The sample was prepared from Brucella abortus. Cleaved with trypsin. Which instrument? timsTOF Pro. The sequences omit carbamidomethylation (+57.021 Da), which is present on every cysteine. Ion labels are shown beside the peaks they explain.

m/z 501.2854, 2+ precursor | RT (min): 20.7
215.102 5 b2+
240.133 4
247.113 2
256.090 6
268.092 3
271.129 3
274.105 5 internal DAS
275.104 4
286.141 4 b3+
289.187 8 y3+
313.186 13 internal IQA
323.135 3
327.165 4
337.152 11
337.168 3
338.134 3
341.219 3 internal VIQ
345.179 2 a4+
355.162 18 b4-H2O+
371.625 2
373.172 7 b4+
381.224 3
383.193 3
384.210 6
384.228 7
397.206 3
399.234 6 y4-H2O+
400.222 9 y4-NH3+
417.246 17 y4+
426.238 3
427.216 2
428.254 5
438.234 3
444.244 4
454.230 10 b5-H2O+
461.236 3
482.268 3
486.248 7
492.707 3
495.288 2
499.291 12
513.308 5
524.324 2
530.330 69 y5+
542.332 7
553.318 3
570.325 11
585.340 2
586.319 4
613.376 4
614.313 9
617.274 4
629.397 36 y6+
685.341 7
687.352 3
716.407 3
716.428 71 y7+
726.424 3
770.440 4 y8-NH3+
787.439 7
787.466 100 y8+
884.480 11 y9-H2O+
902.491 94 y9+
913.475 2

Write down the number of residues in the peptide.
It has 10 residues.

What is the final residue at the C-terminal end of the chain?
Lysine [K].

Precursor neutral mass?
1000.556 Da, where the mass equals 2 times (m/z − 1.00728).

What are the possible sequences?
VDASVIQAAK (confidence 0.99)